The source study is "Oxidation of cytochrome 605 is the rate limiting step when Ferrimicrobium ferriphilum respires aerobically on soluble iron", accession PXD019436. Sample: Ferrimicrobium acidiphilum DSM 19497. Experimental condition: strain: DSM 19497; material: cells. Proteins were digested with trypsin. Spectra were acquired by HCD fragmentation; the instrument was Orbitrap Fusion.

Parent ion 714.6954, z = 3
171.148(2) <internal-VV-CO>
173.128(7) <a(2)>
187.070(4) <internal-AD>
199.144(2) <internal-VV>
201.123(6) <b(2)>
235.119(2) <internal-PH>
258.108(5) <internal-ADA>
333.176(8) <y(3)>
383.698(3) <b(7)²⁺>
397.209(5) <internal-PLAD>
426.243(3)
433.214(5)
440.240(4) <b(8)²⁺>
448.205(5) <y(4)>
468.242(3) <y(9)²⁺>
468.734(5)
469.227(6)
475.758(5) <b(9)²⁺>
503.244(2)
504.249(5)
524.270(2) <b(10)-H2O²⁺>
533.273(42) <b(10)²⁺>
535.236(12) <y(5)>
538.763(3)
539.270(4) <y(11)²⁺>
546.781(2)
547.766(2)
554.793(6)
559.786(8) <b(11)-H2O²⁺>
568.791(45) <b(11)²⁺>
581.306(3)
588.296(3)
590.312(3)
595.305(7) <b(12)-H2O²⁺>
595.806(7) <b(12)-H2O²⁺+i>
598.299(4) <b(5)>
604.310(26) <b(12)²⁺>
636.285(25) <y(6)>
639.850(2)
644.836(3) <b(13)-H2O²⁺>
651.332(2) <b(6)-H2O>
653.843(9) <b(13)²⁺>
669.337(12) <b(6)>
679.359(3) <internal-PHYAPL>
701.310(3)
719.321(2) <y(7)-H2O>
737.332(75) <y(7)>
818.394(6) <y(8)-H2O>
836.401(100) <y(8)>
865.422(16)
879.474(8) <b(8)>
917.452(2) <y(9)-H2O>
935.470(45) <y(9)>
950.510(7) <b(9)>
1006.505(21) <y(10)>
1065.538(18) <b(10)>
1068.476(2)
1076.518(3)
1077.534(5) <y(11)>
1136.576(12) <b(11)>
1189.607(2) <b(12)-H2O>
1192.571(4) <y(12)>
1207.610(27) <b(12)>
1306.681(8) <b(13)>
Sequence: SIPHYAPLADAAVVTTSDGEK
Confidence: secure
Runners-up: none found
PTMs: none
Explained intensity: 89%
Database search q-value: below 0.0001
Protein: DUF4331 domain-containing protein (FEAC_10440, A0A0D8FVY5)
Taxon: Ferrimicrobium acidiphilum
Residues whose order the peaks leave open: S1-I2, P3-Y5, G19-K21